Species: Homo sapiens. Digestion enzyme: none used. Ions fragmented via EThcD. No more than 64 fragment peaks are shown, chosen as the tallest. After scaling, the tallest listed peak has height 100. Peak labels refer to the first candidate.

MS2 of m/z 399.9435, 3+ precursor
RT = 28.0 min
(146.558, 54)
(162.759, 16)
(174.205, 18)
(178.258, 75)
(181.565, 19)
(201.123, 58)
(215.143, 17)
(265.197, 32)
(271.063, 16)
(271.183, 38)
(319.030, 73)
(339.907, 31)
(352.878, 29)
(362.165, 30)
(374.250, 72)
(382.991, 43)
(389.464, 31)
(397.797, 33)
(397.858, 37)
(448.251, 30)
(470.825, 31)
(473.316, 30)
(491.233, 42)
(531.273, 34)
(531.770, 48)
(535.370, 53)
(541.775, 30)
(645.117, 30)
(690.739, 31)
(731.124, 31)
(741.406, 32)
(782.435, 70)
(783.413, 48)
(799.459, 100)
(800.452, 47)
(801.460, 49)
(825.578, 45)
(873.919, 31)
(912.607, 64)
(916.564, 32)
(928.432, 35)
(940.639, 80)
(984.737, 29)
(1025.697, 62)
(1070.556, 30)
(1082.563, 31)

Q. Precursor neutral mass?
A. The value is 1196.809 Da, the product of (m/z − 1.00728) and 3.

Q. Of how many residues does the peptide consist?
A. Residues: 10.

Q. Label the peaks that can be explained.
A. 825.578 z7, 912.607 z8, 1025.697 z9, 374.250 c3, 473.316 c4, 940.639 c8, 470.825 c8++

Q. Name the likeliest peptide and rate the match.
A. RLSVIVVRKK (highly likely, 95%)

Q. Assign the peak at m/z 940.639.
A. It is c8 at m/z 940.639: the first 8 residues (RLSVIVVR), charge 1+.

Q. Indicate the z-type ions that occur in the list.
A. z7, z8 and z9.

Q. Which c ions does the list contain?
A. c3, c4 and c8.